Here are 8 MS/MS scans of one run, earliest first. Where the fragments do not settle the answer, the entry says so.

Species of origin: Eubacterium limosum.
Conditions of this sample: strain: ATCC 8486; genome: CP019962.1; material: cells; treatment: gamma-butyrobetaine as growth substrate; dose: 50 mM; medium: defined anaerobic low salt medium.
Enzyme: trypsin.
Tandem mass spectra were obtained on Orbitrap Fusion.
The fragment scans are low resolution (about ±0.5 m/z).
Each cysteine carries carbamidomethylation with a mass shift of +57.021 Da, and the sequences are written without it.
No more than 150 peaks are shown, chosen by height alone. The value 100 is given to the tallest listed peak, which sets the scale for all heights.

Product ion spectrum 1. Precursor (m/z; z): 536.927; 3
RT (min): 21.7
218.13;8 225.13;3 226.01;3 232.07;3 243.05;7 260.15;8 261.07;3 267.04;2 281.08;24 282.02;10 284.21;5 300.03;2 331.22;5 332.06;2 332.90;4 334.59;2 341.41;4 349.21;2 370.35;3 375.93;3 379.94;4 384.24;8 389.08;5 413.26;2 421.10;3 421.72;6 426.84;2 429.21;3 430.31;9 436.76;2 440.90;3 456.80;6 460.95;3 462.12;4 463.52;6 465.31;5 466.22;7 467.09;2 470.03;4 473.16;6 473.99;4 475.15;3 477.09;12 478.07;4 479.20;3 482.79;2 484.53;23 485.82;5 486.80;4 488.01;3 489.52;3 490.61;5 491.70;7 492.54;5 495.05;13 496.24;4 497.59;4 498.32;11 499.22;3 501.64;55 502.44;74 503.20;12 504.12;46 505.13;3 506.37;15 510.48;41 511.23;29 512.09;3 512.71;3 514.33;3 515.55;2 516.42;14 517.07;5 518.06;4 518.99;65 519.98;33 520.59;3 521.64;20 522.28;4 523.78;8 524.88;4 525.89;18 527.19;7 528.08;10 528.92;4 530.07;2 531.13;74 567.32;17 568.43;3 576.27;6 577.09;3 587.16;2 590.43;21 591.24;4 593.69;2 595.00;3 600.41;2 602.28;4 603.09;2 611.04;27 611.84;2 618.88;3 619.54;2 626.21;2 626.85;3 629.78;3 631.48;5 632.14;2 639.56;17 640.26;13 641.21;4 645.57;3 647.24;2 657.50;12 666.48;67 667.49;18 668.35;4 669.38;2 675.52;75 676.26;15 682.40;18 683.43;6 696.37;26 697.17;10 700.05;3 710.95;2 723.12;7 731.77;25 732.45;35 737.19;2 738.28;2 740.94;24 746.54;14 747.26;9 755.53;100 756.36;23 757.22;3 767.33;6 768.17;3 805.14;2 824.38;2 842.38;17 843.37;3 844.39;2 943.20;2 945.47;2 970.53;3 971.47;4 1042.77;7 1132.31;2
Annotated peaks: {"755.53": "y12²⁺", "675.52": "y11²⁺", "531.13": "p-H2O³⁺", "666.48": "y11-H2O²⁺", "504.12": "y12³⁺", "611.04": "y10²⁺", "696.37": "b11²⁺", "731.77": "b12²⁺", "590.43": "b9²⁺", "521.64": "b8²⁺", "682.40": "y6", "567.32": "y5", "842.38": "y7", "746.54": "y12-H2O²⁺", "640.26": "b10²⁺", "430.31": "y4", "260.15": "b2", "218.13": "y2", "683.43": "y6 iso1", "767.33": "b6", "331.22": "y3", "389.08": "b3", "970.53": "y8", "768.17": "b6 iso1", "843.37": "y7 iso1", "568.43": "y5 iso1"}
Sequence: VCEHLQCN(+0.98)HVLAK
Estimated confidence: 99%
Not ruled out: none close
Mods: deamidation on N8
Observed mass: 1607.759 Da
Order taken from the database: H4-L5

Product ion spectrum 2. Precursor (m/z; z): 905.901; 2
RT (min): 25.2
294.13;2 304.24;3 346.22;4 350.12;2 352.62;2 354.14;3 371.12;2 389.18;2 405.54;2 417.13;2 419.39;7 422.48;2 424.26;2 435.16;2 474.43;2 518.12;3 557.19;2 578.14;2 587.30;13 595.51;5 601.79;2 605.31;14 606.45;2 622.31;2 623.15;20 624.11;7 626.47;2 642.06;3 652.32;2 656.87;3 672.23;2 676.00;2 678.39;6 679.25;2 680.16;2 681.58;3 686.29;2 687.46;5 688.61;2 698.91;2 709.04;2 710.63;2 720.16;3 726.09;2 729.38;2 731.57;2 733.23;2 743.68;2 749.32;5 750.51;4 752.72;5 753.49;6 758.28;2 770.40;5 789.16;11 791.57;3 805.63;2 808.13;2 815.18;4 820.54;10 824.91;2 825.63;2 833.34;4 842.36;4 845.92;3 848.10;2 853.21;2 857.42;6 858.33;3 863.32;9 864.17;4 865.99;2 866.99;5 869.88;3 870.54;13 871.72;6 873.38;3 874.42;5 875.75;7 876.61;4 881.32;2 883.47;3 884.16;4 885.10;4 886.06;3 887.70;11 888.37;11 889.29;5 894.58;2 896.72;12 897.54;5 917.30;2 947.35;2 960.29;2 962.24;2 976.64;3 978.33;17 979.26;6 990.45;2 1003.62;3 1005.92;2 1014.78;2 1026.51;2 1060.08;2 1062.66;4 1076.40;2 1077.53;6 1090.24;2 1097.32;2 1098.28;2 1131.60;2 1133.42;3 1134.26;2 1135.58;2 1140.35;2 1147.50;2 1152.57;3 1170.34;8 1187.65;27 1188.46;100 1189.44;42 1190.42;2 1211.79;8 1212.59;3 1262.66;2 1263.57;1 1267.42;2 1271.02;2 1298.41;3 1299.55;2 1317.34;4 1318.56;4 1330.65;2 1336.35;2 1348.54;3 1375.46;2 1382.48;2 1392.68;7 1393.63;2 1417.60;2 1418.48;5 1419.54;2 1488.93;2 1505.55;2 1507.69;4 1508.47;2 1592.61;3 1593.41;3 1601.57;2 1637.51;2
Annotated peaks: {"1188.46": "y10", "1189.44": "y10 iso1", "623.15": "b6", "978.33": "y8", "605.31": "b6-H2O", "870.54": "y15²⁺", "896.72": "p-H2O²⁺", "789.16": "y14²⁺", "863.32": "y7", "624.11": "b6 iso1", "1392.68": "b13", "678.39": "y5", "979.26": "y8 iso1", "1418.48": "y12", "749.32": "y6", "1507.69": "b14", "864.17": "y7 iso1", "833.34": "b8", "518.12": "y4", "304.24": "y2", "720.16": "b7", "1133.42": "b11", "1134.26": "b11 iso1", "606.45": "b6-H2O iso1", "679.25": "y5 iso1", "1393.63": "b13 iso1", "1419.54": "y12 iso1"}
Sequence: AYASTEPLN(+0.98)NACVDER
Estimated confidence: 65%
Not ruled out: AYASTEPLNN(+0.98)ACVDER - 35%
The fragments leave the site open.
Protein's organism: Eubacterium limosum
Observed mass: 1809.787 Da

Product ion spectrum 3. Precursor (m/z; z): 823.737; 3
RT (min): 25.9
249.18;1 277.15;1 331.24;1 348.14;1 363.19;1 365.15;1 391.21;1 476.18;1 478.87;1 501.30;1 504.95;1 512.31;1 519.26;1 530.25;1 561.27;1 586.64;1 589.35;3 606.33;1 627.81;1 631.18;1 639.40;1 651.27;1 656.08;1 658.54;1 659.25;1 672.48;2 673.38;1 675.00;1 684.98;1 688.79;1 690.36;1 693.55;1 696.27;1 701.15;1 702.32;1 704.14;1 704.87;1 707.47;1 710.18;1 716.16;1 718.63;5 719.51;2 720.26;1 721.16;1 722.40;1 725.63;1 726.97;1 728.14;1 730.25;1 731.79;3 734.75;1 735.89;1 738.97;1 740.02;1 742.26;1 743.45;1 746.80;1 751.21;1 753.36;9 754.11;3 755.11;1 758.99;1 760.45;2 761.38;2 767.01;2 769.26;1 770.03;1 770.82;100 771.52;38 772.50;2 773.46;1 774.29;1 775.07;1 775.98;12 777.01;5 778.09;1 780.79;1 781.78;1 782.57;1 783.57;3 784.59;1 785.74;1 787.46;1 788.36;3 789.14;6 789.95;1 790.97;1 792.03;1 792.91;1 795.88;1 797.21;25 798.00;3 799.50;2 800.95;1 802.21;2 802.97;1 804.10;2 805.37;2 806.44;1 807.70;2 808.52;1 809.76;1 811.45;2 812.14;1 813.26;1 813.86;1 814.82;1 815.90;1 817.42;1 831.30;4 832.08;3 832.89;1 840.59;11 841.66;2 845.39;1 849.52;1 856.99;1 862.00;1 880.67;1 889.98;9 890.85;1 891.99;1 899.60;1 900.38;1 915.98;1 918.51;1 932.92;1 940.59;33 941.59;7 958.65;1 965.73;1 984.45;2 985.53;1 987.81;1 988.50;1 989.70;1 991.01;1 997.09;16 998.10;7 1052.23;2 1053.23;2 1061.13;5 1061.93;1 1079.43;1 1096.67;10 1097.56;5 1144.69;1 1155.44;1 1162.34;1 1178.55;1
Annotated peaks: {"771.52": "b7-H2O", "940.59": "y17²⁺", "997.09": "y18²⁺", "775.98": "y14²⁺", "840.59": "y15²⁺", "1096.67": "y20²⁺", "889.98": "y16²⁺", "789.14": "b15²⁺", "1061.13": "y19²⁺", "831.30": "y15-H2O²⁺", "589.35": "b5", "772.50": "b7-H2O iso1"}
Sequence: LYAQITVEPGCSIGSHEHVNEK as its M+1 isotope
Estimated confidence: 90%
Not ruled out: none close
Mods: only the fixed ones
Observed mass: 2468.189 Da (M+1 peak)
Order taken from the database: L1-Y2, P9-S15, H16-K22

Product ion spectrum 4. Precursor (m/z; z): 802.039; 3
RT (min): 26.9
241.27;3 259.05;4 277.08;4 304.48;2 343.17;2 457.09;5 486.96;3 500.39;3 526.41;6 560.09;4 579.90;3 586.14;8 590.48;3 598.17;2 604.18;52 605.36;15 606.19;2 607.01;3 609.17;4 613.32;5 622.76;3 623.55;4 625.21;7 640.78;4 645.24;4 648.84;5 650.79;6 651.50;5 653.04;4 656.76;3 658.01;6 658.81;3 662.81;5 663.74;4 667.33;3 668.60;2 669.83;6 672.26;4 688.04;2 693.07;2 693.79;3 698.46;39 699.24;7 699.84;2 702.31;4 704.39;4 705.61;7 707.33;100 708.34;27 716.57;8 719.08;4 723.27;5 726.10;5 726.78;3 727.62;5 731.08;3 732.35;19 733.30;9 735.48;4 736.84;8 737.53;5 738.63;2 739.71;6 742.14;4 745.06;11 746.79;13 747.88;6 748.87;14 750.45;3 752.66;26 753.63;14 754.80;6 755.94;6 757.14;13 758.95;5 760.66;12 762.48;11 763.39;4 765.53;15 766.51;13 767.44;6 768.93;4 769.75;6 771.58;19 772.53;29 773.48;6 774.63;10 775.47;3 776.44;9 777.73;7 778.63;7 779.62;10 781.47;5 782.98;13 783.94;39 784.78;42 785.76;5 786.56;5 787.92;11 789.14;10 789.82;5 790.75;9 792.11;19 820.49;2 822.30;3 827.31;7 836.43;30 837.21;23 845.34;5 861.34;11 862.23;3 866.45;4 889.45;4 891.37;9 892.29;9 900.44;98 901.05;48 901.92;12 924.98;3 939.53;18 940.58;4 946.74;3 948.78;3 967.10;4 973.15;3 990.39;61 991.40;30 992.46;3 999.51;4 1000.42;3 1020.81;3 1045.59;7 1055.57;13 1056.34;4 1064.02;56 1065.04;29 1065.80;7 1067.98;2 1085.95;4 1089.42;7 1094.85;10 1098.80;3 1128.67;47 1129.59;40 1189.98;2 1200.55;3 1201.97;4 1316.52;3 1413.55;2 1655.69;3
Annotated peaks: {"707.33": "b13²⁺", "900.44": "b16²⁺", "990.39": "y8", "1064.02": "b19²⁺", "604.18": "y5", "1128.67": "b20²⁺", "698.46": "b13-H2O²⁺", "991.40": "y8 iso1", "836.43": "b15²⁺", "732.35": "y6", "939.53": "y16²⁺", "605.36": "y5 iso1", "861.34": "y7", "1094.85": "y19²⁺", "891.37": "b16-H2O²⁺", "733.30": "y6 iso1", "586.14": "y5-H2O", "1089.42": "y9", "526.41": "b5", "277.08": "y2", "862.23": "y7 iso1"}
Sequence: TLTPISEEKDEAVEEQPTEEE as its M+1 isotope
Estimated confidence: 99%
Not ruled out: none close
Mods: none
Observed mass: 2403.095 Da (M+1 peak)
Order taken from the database: T1-L2, T3-I5, S6-A12, P17-E19

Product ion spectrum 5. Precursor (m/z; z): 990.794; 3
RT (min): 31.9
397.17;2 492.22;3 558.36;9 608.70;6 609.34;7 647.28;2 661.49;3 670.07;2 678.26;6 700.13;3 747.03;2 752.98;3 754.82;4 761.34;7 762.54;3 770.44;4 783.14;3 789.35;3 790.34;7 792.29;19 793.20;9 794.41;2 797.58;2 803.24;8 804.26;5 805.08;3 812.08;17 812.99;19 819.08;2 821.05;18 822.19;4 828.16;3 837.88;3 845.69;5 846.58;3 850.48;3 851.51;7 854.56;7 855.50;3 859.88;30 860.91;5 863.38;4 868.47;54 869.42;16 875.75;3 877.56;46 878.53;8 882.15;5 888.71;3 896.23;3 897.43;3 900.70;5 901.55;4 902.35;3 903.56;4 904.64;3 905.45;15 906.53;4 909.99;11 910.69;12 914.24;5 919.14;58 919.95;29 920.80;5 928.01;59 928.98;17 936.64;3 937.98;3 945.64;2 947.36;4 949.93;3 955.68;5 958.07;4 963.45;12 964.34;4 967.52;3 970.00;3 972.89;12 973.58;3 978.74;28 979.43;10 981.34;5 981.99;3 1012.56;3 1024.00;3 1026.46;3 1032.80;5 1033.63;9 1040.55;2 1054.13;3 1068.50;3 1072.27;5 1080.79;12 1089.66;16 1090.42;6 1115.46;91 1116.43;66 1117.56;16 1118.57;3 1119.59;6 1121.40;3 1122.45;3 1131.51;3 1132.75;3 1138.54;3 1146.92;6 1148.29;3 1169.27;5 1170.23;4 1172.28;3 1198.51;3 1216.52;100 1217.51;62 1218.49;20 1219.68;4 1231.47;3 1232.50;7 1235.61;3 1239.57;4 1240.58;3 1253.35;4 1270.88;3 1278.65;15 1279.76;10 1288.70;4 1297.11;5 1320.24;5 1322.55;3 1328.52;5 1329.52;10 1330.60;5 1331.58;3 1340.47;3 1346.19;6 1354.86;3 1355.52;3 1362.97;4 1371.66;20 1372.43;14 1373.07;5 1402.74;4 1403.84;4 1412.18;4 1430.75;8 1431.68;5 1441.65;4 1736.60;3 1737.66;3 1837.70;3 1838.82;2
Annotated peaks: {"1216.52": "y10", "1115.46": "y9", "1116.43": "y9 iso1", "1217.51": "y10 iso1", "928.01": "b17²⁺", "919.14": "b17-H2O²⁺", "868.47": "b16-H2O²⁺", "877.56": "b16²⁺", "1371.66": "y24²⁺", "792.29": "y6", "821.05": "b15²⁺", "812.08": "b15-H2O²⁺", "1089.66": "b20²⁺", "905.45": "y7", "1278.65": "y22²⁺", "1329.52": "y11", "558.36": "y9²⁺", "793.20": "y6 iso1", "1430.75": "y12", "678.26": "y5", "1330.60": "y11 iso1", "1431.68": "y12 iso1", "906.53": "y7 iso1", "492.22": "y4"}
Sequence: QVSVSTSM(+15.99)EKDESDTITPILNWDDDK as its M+1 isotope
Estimated confidence: 99%
Not ruled out: none close
Mods: oxidation on M8
Protein's organism: Eubacterium limosum
Observed mass: 2969.360 Da (M+1 peak)
Order taken from the database: Q1-V2, S3-V4, S5-D14, P18-I19, D23-K26

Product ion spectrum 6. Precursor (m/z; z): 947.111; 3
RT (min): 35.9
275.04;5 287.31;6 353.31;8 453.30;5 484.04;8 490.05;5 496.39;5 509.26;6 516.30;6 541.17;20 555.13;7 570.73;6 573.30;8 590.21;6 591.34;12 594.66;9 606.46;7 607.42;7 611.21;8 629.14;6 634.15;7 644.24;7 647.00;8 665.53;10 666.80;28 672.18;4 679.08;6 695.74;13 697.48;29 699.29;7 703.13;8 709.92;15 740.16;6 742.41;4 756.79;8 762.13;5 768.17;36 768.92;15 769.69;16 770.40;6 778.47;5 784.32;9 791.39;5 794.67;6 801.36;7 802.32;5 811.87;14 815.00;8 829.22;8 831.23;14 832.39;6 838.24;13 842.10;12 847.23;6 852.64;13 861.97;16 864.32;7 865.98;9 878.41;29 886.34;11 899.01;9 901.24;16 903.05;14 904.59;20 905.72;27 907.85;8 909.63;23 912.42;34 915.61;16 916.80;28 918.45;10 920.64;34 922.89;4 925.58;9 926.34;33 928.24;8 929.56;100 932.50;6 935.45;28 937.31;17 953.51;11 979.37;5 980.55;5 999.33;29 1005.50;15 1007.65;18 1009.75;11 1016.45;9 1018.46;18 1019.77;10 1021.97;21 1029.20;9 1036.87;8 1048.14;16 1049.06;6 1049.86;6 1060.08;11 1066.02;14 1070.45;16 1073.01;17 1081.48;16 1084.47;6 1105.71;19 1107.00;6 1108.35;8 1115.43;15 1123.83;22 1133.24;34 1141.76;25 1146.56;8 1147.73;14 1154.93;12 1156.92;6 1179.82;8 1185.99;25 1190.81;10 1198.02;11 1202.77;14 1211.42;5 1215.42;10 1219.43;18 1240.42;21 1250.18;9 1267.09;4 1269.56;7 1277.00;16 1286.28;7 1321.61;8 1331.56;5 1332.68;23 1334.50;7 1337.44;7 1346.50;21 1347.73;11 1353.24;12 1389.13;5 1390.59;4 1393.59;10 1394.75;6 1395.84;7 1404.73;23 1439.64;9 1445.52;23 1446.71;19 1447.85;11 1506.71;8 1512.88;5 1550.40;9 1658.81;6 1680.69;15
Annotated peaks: {"912.42": "y17²⁺", "697.48": "y13²⁺", "878.41": "y8", "666.80": "b13²⁺", "1445.52": "b14", "1332.68": "b13", "1105.71": "y21²⁺", "1446.71": "b14 iso1", "1005.50": "y19²⁺", "591.34": "y5", "886.34": "b9", "1393.59": "y13", "865.98": "b17²⁺", "1108.35": "y10", "1506.71": "y14", "573.30": "y5-H2O", "611.21": "b6-H2O", "1394.75": "y13 iso1", "791.39": "y7", "979.37": "y9", "742.41": "b7"}
Sequence: DN(+0.98)GIEVLSGEVAM(+15.99)IPSTETSLSEEDAK as its M+1 isotope
Estimated confidence: 75%
Not ruled out: none close
Observed mass: 2838.311 Da (M+1 peak)

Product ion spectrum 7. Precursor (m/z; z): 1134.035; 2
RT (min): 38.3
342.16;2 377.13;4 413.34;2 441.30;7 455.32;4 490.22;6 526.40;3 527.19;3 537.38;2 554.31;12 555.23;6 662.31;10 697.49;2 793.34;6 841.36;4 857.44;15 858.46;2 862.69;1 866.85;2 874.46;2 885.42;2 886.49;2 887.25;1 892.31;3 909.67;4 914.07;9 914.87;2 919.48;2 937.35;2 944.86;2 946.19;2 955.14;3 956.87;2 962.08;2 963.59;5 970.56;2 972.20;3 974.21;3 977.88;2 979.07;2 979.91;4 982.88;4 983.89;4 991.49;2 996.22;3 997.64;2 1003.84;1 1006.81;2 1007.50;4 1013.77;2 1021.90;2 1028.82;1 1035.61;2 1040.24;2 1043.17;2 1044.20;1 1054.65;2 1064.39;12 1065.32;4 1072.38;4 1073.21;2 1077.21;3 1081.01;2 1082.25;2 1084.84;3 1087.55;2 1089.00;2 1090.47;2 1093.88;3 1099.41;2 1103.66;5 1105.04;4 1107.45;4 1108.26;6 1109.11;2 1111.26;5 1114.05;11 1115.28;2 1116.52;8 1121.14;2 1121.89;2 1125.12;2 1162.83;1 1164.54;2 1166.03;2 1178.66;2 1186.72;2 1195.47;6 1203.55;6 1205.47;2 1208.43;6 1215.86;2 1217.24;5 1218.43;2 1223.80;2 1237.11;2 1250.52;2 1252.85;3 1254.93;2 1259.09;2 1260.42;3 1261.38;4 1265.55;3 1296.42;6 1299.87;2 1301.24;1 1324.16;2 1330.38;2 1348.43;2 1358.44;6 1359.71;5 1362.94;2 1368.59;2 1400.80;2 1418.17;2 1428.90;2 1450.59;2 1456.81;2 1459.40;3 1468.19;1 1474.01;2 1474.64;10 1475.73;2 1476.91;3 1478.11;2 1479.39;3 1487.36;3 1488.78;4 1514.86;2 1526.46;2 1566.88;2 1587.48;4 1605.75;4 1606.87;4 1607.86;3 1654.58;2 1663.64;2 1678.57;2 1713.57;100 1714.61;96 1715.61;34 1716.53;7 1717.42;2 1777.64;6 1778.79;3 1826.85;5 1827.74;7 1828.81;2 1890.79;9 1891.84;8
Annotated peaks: {"1713.57": "y15", "1714.61": "y15 iso1", "857.44": "y15²⁺", "554.31": "b5", "1064.39": "y10", "662.31": "y6", "1474.64": "b13", "1890.79": "b17", "914.07": "y16²⁺", "1891.84": "b17 iso1", "441.30": "b4", "1827.74": "y16 iso1", "793.34": "y7", "490.22": "y4", "555.23": "b5 iso1", "1195.47": "y11", "1358.44": "y12", "1203.55": "b10", "1826.85": "y16", "1605.75": "b14", "1606.87": "b14 iso1", "1007.50": "y9", "377.13": "y3", "1065.32": "y10 iso1", "526.40": "a5", "892.31": "y8", "342.16": "b3", "1475.73": "b13 iso1"}
Sequence: LEVVIPEEYMGDVMGDIN(+0.98)SR
Estimated confidence: 95%
Not ruled out: none close
Mods: deamidation on N18
Observed mass: 2266.055 Da
Order taken from the database: L1-V3, P6-E8, G15-D16, N18-R20

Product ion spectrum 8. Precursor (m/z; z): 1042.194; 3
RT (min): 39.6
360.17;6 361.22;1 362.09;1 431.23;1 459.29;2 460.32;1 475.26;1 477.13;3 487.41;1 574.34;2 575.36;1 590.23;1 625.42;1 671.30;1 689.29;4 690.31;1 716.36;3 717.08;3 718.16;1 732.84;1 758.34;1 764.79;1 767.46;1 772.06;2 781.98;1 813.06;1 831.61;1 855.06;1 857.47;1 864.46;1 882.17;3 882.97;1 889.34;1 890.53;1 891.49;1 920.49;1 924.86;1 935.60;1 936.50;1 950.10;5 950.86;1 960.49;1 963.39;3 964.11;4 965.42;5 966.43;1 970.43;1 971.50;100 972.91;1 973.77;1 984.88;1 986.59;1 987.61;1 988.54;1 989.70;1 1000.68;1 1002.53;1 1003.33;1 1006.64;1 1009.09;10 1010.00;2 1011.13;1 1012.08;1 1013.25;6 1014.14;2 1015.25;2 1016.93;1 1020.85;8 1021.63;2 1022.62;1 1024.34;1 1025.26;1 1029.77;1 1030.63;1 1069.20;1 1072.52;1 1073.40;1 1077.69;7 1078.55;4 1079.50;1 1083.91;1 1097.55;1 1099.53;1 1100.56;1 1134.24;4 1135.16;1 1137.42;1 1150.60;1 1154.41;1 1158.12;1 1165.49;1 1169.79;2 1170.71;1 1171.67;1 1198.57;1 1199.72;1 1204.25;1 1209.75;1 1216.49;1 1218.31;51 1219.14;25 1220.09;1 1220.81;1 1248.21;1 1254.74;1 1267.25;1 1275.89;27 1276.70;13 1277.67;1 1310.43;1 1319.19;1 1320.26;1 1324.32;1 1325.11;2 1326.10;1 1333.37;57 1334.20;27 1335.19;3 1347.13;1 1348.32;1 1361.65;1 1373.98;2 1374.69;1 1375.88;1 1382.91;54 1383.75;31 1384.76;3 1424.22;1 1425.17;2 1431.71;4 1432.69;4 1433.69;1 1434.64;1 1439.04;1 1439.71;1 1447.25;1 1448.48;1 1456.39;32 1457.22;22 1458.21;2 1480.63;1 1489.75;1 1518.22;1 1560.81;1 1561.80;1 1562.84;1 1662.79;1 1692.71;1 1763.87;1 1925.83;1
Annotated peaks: {"971.50": "y25³⁺", "1333.37": "y23²⁺", "1382.91": "y24²⁺", "1218.31": "y21²⁺", "1456.39": "y25²⁺", "1275.89": "y22²⁺", "1009.09": "y26³⁺", "1077.69": "y18²⁺", "360.17": "b3", "1013.25": "y17²⁺", "1134.24": "y19²⁺", "1431.71": "y12", "1432.69": "y12 iso1", "689.29": "b6", "716.36": "y12²⁺", "882.17": "y15²⁺", "963.39": "y16²⁺", "772.06": "y13-H2O²⁺", "574.34": "b5", "690.31": "b6 iso1", "361.22": "b3 iso1", "575.36": "b5 iso1"}
Sequence: VIM(+15.99)VDDPALEVYTTEPYVHAFTEIINK as its M+1 isotope
Estimated confidence: 99%
Not ruled out: none close
Mods: oxidation on M3
Protein's organism: Eubacterium limosum
Observed mass: 3123.560 Da (M+1 peak)
Order taken from the database: P7-A8, T13-E15, P16-K27